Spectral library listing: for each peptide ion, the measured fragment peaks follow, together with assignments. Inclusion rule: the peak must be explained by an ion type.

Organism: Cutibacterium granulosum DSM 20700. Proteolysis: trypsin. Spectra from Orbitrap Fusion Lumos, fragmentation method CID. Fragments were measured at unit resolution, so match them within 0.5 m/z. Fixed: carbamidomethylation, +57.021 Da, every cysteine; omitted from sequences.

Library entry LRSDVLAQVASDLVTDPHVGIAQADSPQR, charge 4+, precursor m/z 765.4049
487.26 = 15.1 (y4)
527.49 = 16.2 (b10 2+)
602.28 = 27.9 (y5)
603.34 = 10.5 (y5 isotope)
688.67 = 100.0 (y13 2+)
734.59 = 54.8 (b14 2+)
746.17 = 51.2 (y14 2+)
755.46 = 16.7 (b7)
796.66 = 85.3 (y15 2+)
842.69 = 42.1 (b16 2+)
845.98 = 35.1 (y16 2+)
883.57 = 26.1 (b8)
884.57 = 10.7 (b8 isotope)
902.86 = 24.6 (y17 2+)
959.96 = 12.7 (y18 2+ or b18 2+)
982.74 = 12.3 (b9 or y28 3+)
1003.87 = 30.6 (y19 2+)
1039.51 = 33.0 (y20 2+)
Certainty: confident